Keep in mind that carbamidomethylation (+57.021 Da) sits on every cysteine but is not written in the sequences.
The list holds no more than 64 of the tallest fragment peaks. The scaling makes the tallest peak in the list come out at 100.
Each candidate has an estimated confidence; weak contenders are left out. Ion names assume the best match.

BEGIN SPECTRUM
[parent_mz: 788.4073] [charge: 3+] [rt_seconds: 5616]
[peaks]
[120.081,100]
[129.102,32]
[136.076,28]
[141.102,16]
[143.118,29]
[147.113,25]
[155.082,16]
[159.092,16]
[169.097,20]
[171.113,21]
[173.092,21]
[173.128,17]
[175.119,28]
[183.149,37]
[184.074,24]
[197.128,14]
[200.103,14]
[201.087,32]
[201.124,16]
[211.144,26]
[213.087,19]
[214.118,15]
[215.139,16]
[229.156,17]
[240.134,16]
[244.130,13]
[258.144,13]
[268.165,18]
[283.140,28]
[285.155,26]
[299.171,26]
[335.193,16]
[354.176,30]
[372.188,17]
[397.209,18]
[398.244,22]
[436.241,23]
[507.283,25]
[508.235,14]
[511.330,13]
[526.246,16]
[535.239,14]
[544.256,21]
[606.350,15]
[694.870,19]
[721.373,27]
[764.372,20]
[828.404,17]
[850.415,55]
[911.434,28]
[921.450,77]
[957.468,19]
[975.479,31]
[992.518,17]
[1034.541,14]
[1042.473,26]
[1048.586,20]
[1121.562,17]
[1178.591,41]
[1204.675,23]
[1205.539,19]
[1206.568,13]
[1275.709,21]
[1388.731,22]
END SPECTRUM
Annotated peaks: y1 147.11, y3 335.19, y4 436.24, y5 507.28, y6 606.35, y7 721.37, y8 850.42, y9 921.45, y10 1034.54, y11 1121.56, y12 1178.59, y14 1388.73, y14²⁺ 694.87, b2 201.09, b5 544.26, b8 828.40, b9 975.48, y1-H2O 129.10, y3-H2O²⁺ 159.09, b4-H2O 397.21, b5-H2O 526.25, b9-H2O 957.47, a2 173.09, int(IG-CO) 143.12, int(IG) 171.11, int(SL-CO) 173.13, int(PL-CO) 183.15, int(LT-H2O) 197.13, int(SL) 201.12, int(PL) 211.14, int(LT) 215.14, int(LGS-H2O) 240.13, int(LGS) 258.14, int(PLG) 268.17, int(IGN) 285.16, imm F 120.08
Putative peptide: EALTEIGNFPLGSLAEDVATSTK - near certain, 99%
Molecular formula: C103H167N25O38
Explained intensity: 63%
Backbone bonds with an ion: 15 of 22
Precursor neutral mass: 2362.200 Da
Order taken from the database: E1-A2, L3-E5, I6-N8, P10-L11, S21-T22

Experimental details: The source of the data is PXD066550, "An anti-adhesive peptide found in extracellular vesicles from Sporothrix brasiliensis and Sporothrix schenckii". Sample species: Sporothrix sp. Protein cleavage by trypsin. Fragment spectra were generated by HCD and measured on Orbitrap Exploris 480.